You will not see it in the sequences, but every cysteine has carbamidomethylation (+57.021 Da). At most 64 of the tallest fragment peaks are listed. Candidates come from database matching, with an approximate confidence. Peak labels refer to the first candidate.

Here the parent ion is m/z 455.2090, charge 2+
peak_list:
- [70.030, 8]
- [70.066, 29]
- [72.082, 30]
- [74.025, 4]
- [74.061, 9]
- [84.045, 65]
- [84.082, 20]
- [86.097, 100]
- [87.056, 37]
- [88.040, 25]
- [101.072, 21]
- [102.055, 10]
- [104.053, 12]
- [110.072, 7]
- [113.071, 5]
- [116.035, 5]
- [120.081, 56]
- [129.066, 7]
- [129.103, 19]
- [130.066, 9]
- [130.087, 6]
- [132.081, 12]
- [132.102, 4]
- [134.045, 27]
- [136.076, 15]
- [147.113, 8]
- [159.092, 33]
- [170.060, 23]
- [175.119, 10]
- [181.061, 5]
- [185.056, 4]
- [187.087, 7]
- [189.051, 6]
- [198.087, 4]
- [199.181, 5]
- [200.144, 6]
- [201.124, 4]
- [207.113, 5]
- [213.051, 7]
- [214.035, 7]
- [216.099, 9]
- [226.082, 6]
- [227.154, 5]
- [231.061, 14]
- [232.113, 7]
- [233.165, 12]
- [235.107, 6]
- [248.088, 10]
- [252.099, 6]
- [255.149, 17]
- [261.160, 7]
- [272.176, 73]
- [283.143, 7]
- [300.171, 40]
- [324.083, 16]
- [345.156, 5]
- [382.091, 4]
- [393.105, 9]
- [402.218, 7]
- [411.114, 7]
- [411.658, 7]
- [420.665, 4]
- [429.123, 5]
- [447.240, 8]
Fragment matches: 134.045 is y1 | 248.088 is y2 | 300.171 is b2 | 447.240 is b3 | 116.035 is y1-H2O | 231.061 is y2-NH3 | 272.176 is a2 | 84.045 is immonium Q-NH3 | 86.097 is immonium L/I | 87.056 is immonium N | 88.040 is immonium D | 101.072 is immonium Q | 120.081 is immonium F | 159.092 is immonium W
Match: WIFSQND [highly likely]
PTMs: none | Explained intensity: 53% | Backbone bonds with an ion: 4 of 6 | Species: Mus musculus | Order not fixed by the main ion series: W1-I2, S4-Q5

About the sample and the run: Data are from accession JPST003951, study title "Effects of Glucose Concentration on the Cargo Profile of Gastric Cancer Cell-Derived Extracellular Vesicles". The sample derives from Mus musculus. Conditions of this sample: strain: GAN-KP gastric cancer cells; material: extracellular vesicles from conditioned medium. Digestion of the proteins employed trypsin. Which instrument? Q Exactive.